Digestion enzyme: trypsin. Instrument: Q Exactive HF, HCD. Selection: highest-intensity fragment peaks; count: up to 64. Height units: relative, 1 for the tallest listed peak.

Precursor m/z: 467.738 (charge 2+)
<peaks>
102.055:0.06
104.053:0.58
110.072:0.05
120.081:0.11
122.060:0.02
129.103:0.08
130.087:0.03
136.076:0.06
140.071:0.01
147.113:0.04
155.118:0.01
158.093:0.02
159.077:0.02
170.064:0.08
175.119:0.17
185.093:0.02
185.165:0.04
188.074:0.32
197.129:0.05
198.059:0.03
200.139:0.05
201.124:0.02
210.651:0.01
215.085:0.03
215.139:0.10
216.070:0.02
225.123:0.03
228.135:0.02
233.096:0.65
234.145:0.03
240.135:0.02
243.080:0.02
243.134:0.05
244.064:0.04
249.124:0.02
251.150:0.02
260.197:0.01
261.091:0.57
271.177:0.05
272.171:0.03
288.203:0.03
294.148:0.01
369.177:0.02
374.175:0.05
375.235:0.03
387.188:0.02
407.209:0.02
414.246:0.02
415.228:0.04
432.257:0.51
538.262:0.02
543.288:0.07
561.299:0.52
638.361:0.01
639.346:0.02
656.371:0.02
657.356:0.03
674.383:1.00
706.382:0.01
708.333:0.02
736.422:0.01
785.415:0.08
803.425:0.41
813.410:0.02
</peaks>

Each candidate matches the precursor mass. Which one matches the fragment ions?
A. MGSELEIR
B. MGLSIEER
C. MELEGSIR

The answer is MELEGSIR, option C. Per candidate, the matched b and y ions number 3 for A, 2 for B and 9 for C.

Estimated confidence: almost certain
Identified fragments: immonium E = 102.055, immonium M = 104.053, y1-NH3 = 158.093, y1 = 175.119, int. SI = 201.124, int. EL-CO = 215.139, int. EL-H2O = 225.123, a2 = 233.096, b2-H2O = 243.080, int. EL = 243.134, b2 = 261.091, y2-NH3 = 271.177, y2 = 288.203, b3 = 374.175, y3 = 375.235, int. LEGS = 387.188, y4-H2O = 414.246, y4-NH3 = 415.228, y4 = 432.257, y5-H2O = 543.288, y5 = 561.299, y6-H2O = 656.371, y6-NH3 = 657.356, y6 = 674.383, y7-H2O = 785.415, y7 = 803.425